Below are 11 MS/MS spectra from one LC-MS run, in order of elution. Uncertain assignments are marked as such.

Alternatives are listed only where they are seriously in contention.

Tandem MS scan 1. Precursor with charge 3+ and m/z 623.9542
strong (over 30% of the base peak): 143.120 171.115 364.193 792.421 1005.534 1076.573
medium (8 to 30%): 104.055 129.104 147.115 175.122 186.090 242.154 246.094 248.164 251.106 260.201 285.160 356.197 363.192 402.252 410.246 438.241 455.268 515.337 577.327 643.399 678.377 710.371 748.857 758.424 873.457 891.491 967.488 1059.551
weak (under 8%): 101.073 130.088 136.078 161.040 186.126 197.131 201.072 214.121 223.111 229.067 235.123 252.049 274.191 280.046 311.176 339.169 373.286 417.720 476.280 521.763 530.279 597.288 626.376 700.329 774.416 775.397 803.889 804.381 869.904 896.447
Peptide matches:
1. MNQPHEEMN[Deamidated]DQLQVR 0.98
PTMs: deamidation on N9 | Error: +14.0 ppm | Backbone bonds with an ion: 11 of 14 | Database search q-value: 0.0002
Annotated peaks:
imm(M)	104.055
y4	515.337
y3	402.252
y5	643.399
y12^2	748.857
y7	873.457
b2	246.094
y1	175.122
y6	758.424
y11^2	700.329
imm(Q)	101.073
y14^2	869.904
b2-NH3	229.067
y2	274.191
y5-NH3	626.376

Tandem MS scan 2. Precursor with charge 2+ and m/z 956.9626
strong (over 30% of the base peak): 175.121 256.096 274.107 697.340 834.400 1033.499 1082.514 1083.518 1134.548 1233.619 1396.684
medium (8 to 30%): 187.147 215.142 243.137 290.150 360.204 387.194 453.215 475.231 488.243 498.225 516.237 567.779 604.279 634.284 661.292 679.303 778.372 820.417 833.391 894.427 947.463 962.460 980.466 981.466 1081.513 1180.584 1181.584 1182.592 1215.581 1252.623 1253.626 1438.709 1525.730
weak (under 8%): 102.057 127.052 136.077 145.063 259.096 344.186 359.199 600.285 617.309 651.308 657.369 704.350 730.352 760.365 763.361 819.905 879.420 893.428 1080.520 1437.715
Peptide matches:
1. GSELEYVTAQHPFYDR with an M+1 precursor 0.99
PTMs: none | Backbone bonds with an ion: 14 of 15 | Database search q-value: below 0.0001
Annotated peaks:
y5	697.340
y9	1134.548
y6	834.400
y10	1233.619
y8	1033.499
b3	274.107
y1	175.121
y11	1396.684
b3-H2O	256.096
y7	962.460
int EL-CO	215.142
b5	516.237
b6	679.303
b4	387.194
int EL	243.137
b11	1215.581
y12	1525.730
b5-H2O	498.225
b7	778.372
b6-H2O	661.292
p-H2O^2	947.463
y3	453.215
a5	488.243
y2	290.150
y9^2	567.779
imm(Y)	136.077
a4	359.199
b7-H2O	760.365
y4	600.285
b2-H2O	127.052
b2	145.063
imm(E)	102.057
a6	651.308
b13^2	730.352
y13^2	819.905
b8	879.420
y12^2	763.361
y10^2	617.309

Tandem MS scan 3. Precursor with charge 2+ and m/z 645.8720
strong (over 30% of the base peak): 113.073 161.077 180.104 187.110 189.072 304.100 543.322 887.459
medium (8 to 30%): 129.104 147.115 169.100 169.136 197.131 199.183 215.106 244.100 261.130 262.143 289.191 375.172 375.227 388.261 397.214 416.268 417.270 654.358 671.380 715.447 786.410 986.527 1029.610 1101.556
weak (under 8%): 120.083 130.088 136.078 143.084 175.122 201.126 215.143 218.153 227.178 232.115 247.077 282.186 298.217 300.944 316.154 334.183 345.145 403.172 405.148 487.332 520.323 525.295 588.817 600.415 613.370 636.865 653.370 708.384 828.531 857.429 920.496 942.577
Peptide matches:
1. LM[Oxidation]SNLDLVVAAK with an M+1 precursor 0.90
PTMs: oxidation on M2 | Backbone bonds with an ion: 10 of 11 | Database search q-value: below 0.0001
Annotated peaks:
y10	1029.610
y1-H2O	129.104
b2	261.130
y1	147.115
y3	289.191
y4	388.261
y7	715.447
b2-CH4SO	197.131
y1-NH3	130.088
y8	828.531
y2-NH3	201.126
y2	218.153
p-CH4SO^2	613.370
y6	600.415
y9	942.577
y5	487.332

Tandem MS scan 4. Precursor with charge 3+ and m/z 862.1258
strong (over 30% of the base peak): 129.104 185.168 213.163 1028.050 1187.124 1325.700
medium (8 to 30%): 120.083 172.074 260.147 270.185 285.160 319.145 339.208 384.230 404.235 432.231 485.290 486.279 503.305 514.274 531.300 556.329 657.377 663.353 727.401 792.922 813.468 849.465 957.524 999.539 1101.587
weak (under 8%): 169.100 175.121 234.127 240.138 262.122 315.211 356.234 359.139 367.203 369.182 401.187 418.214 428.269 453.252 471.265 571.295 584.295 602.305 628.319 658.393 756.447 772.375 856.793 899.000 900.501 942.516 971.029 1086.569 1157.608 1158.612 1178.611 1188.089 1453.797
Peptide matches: no confident match

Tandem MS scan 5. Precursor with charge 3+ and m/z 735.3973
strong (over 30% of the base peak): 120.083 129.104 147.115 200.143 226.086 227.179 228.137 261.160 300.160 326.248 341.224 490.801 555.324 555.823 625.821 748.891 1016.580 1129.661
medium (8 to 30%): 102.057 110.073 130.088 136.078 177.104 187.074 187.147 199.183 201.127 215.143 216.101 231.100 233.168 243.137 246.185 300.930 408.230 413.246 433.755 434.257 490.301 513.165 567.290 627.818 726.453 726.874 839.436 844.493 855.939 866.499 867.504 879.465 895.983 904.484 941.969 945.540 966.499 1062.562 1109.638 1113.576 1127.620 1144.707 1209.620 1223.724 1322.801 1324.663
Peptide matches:
1. DALILEDSDSPYANIVAIRK with an M+1 precursor 0.70
Annotated peaks:
y1-H2O	129.104
y1	147.115
b3	300.160
y3-NH3^2	200.143
y16^2	895.983
y1-NH3	130.088
b2	187.074
y15^2	839.436
imm(Y)	136.078
b4	413.246
y10	1144.707
imm(E)	102.057

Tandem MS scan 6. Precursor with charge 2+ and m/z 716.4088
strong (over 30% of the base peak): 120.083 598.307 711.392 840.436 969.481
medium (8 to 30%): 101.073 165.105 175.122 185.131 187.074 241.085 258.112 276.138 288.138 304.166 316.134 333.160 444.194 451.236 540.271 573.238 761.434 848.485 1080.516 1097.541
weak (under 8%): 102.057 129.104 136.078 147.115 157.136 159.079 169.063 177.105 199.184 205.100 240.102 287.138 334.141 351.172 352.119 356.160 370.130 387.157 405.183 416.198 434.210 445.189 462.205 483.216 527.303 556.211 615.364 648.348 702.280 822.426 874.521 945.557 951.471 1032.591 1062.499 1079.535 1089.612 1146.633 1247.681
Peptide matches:
1. LATGGSAILAMDALK 0.90
PTMs: none | Error: +15.9 ppm | Backbone bonds with an ion: 9 of 14 | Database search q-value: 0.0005 | Specificity: one end was not made by the enzyme
Annotated peaks:
y7	761.434
b2	185.131
a2	157.136
y6	648.348
y8	874.521
y12	1146.633
y9	945.557
y13	1247.681
y1	147.115
y1-H2O	129.104
y10	1032.591
y11	1089.612

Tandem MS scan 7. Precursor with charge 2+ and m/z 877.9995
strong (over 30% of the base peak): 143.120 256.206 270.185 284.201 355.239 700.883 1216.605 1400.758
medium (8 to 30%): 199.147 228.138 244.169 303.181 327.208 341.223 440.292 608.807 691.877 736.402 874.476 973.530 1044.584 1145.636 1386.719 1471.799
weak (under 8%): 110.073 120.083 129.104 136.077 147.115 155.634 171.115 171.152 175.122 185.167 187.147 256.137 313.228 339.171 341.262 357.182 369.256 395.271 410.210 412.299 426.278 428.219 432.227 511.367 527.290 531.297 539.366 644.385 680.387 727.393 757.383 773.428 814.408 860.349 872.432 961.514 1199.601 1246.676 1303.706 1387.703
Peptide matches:
1. [Carbamidomethyl]-LLAPGTTAVTELVEQR 0.85
PTMs: carbamidomethylation on the N-terminus | Error: +15.4 ppm | Backbone bonds with an ion: 14 of 15 | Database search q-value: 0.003
Annotated peaks:
a2	256.206
b2	284.201
y13	1400.758
a1	143.120
y13^2	700.883
b3	355.239
y14	1471.799
y7	874.476
y14^2	736.402
y10	1145.636
y9	1044.584
y13-H2O^2	691.877
y2	303.181
y3	432.227
int PGTTAV	527.290
y12	1303.706
y5	644.385
int PGTTA	428.219
y4	531.297
y6	773.428
b1	171.115
y11	1246.676
y14-H2O^2	727.393
y1	175.122
int VEQ	357.182
int VEQ-H2O	339.171

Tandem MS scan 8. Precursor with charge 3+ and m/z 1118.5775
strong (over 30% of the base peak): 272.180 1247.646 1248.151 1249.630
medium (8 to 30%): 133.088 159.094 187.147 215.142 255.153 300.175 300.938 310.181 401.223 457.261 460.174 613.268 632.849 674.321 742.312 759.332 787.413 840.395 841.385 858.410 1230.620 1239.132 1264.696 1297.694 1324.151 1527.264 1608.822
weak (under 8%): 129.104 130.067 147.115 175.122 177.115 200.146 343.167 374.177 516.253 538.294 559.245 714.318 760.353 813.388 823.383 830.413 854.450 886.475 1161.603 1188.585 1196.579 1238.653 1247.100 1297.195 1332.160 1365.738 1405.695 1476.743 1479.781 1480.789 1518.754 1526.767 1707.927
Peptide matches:
1. WLTDNEVPFESVN[Deamidated]IVENTPTASELKEVYK with an M+1 precursor 0.55
2. WLTDNEVPFESVNIVENTPTASELKEVYK with an M+2 precursor 0.30
The 1 Da shift has two readings: isotope or deamidation.
Annotated peaks for the leading candidate:
y22^2	1248.151
a2	272.180
y11	1264.696
b2	300.175
y22-H2O^2	1239.132
y23^2	1297.694
b7	858.410
b6-NH3	742.312
y27^2	1527.264
int LT-CO	187.147
b7-NH3	841.385
int LT	215.142
int TDNE	460.174
imm(W)	159.094
b5-NH3	613.268
b6	759.332
y2	310.181
y11^2	632.849
y14	1608.822
b3	401.223
b7-H2O	840.395
int PFE	374.177
b4	516.253
int NEV	343.167
y4	538.294
y26^2	1476.743
y1	147.115
y13 M+1	1480.789
a7	830.413
y12	1365.738
y13	1479.781
y15^2	854.450
y1-H2O	129.104
y27-NH3^2	1518.754

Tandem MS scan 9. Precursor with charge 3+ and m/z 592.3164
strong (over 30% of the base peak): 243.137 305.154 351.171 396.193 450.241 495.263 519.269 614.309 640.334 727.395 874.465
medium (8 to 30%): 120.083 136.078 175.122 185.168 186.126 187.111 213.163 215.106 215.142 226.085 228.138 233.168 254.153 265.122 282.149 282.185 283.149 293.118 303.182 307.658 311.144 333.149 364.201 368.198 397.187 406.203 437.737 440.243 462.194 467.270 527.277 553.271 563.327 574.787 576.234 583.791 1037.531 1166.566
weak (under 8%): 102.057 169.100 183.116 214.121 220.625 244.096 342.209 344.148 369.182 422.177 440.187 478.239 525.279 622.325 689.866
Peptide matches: not identified

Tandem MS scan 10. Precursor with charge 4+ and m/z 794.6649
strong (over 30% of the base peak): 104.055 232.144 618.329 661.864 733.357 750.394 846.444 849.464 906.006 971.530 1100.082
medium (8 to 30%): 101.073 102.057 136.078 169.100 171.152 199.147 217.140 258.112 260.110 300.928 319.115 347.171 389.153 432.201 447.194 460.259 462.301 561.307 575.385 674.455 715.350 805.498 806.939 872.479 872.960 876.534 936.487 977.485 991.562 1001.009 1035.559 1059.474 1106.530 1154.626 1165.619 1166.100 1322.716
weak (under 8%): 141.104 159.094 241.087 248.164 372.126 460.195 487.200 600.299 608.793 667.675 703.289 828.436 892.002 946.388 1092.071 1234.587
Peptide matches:
1. VVPIVHNRPIEDVNDIMQEMIDGTIN[Deamidated]GR 0.90
PTMs: deamidation on N26 | Error: +15.8 ppm | Backbone bonds with an ion: 13 of 27 | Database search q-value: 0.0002
Annotated peaks:
y7	733.357
b15^2	849.464
b16^2	906.006
y6	618.329
y8	846.444
imm(M)	104.055
y2	232.144
b19^2	1100.082
b17^2	971.530
y9	977.485
int QE	258.112
a2	171.152
int MQ	260.110
y10	1106.530
b2	199.147
int MQE	389.153
b18^2	1035.559
imm(Q)	101.073
y3	347.171
y4	460.259
y7-H2O	715.350
y5	561.307
imm(E)	102.057
y11	1234.587
y8-H2O	828.436
y11-H2O^2	608.793

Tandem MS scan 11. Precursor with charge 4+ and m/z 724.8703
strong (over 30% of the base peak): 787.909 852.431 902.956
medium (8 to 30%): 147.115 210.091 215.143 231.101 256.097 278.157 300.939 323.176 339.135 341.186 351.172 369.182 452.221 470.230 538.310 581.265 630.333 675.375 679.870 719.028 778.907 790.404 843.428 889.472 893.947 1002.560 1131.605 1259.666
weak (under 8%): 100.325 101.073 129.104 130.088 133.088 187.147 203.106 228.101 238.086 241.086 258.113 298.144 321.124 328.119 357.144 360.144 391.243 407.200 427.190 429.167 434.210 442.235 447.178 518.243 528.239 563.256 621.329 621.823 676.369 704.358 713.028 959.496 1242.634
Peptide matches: unassigned

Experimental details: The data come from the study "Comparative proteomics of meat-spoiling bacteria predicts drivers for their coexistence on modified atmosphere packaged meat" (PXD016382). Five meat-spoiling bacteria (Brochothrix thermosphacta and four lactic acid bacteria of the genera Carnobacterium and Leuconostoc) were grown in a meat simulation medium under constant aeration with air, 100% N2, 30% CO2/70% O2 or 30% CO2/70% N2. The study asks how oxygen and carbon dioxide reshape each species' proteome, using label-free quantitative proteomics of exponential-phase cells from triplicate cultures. Sample details: material: bacterial cells; medium: meat simulation medium; time: exponential growth phase. Peptides were generated by digestion with trypsin. Spectra from Q Exactive HF-X, fragmentation method HCD.